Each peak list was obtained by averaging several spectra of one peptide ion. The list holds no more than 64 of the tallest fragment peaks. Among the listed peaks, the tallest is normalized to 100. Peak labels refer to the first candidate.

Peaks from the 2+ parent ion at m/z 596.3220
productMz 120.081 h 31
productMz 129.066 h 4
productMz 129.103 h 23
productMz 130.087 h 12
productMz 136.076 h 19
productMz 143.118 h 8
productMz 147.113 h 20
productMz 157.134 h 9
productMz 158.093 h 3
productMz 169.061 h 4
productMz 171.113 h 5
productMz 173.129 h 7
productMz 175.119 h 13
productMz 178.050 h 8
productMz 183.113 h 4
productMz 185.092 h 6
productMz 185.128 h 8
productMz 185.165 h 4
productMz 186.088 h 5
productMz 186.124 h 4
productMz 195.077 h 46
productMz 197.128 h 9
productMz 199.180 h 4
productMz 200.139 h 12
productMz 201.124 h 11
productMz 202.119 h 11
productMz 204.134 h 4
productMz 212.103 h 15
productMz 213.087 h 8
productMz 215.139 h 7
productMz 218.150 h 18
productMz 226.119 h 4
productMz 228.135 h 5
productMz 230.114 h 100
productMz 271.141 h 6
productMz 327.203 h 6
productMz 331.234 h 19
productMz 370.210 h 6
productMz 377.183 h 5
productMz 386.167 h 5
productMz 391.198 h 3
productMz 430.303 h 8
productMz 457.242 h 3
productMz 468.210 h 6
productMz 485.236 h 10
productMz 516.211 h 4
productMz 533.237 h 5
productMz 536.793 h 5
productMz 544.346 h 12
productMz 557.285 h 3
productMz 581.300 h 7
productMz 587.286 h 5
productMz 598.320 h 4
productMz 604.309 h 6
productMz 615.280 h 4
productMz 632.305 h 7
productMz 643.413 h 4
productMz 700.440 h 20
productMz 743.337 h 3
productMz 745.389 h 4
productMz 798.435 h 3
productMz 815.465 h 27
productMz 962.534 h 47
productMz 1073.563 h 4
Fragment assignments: 120.081 imm. F; 129.103 y1-H2O; 130.087 y1-NH3; 147.113 y1; 157.134 int(LA-CO); 185.128 int(LA); 200.139 y2-H2O; 201.124 y2-NH3; 202.119 a2; 212.103 b2-H2O; 213.087 b2-NH3; 218.150 y2; 230.114 b2; 271.141 int(GVN); 327.203 int(NVL); 331.234 y3; 370.210 int(GVNV); 377.183 b3; 386.167 int(N[Deamidated]GVN); 430.303 y4; 544.346 y5; 643.413 y6; 700.440 y7; 798.435 y8-NH3; 815.465 y8; 962.534 y9; 1073.563 y10-NH3
Match: TQFN[Deamidated]GVNVLAK
Probability correct: 0.99
PTMs: deamidation on N4
Calculated mass: 1190.6295 Da
Backbone bonds with an ion: 9 of 10

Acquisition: Origin (species): Escherichia coli. Frag. method: HCD.